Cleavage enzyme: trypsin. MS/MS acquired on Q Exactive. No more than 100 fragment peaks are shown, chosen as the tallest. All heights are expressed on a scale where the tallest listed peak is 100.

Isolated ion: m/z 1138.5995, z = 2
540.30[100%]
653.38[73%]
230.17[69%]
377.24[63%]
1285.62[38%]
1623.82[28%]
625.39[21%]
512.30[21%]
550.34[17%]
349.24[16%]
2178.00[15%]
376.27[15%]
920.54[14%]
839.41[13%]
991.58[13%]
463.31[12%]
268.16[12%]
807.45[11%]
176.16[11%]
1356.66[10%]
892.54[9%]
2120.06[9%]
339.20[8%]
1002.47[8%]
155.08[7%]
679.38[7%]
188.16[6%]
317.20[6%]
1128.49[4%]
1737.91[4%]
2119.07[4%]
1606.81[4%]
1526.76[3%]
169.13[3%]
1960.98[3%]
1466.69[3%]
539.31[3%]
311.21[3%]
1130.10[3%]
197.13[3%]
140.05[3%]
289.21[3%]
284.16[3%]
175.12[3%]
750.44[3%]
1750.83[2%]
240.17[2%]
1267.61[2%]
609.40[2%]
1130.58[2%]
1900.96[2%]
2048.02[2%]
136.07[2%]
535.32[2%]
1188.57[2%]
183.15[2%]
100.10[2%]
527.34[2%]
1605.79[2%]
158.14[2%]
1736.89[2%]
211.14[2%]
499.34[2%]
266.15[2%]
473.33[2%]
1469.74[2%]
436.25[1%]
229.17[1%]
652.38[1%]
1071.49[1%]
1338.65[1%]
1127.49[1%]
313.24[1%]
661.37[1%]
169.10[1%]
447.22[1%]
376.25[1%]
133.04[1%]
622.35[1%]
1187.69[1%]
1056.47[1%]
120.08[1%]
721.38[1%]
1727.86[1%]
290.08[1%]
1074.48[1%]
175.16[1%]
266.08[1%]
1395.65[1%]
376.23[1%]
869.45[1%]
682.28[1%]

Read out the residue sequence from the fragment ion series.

With m/z 1138.5995 and charge 2+, the precursor has a neutral mass of 2275.184 Da.

y series, read from the C-terminus, starting from water plus a proton (19.018):
y1 376.27: +357.25 = K(+229.16)
y2 463.31: +87.04 = S
y3 550.34: +87.03 = S
y4 679.38: +129.04 = E
y5 839.41: +160.03 = C(+57.02)
y6 1002.47: +163.06 = Y
y8 1188.57: +186.10 = possibly S + V
y9 1285.62: +97.05 = P
y10 1356.66: +71.04 = A
y11 1469.74: +113.08 = L/I
y12 1526.76: +57.02 = G
y13 1623.82: +97.06 = P
y14 1736.89: +113.07 = L/I
From the final y ion to the whole peptide (MH+): 539.30 = possibly F + Y, after taking off the terminal +229.16

b series from the N-terminal end, starting value H+ (1.007):
b1 377.24: +376.23 = F with the terminal +229.16
b2 540.30: +163.06 = Y
b3 653.38: +113.08 = L/I
b4 750.44: +97.06 = P
b5 807.45: +57.01 = G
b6 920.54: +113.09 = L/I
b7 991.58: +71.04 = A
b9 1187.69: +196.11 = possibly P + V

Joining the ladders at b 1187.69 and y 1188.57: 99.06 = V
Joining the ladders at b 1187.69 and y 1002.47: 87.04 = S

Answer: the peptide is [TMT6plex]-FYLPGLAPVSYC[Carbamidomethyl]ESSK[TMT6plex], with calculated mass 2275.196 Da. The steps do not tell L from I, so the letters chosen there are not shown by the ladders.

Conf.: confident, 99%
Assigned peaks: 120.08 (imm. F), 133.04 (imm. C(cam)), 136.07 (imm. Y), 155.08 (int PG), 169.10 (int AP), 169.13 (int PV-CO), 183.15 (int LP-CO), 197.13 (int PV), 211.14 (int LP), 230.17 (whole tag), 266.15 (int PVS-H2O), 268.16 (int LPG), 284.16 (int PVS), 290.08 (int C[Carbamidomethyl]E), 339.20 (int PGLA), 349.24 (a1), 376.27 (y1), 377.24 (b1), 436.25 (int PGLAP), 447.22 (int PVSY), 463.31 (y2), 512.30 (a2), 535.32 (int PGLAPV), 540.30 (b2), 550.34 (y3), 625.39 (a3), 653.38 (b3), 661.37 (y4-H2O), 679.38 (y4), 750.44 (b4), 807.45 (b5), 839.41 (y5), 892.54 (a6), 920.54 (b6), 991.58 (b7), 1002.47 (y6), 1071.49 (y7-H2O), 1187.69 (b9), 1188.57 (y8), 1267.61 (y9-H2O), 1285.62 (y9), 1338.65 (y10-H2O), 1356.66 (y10), 1469.74 (y11), 1526.76 (y12), 1623.82 (y13), 1736.89 (y14)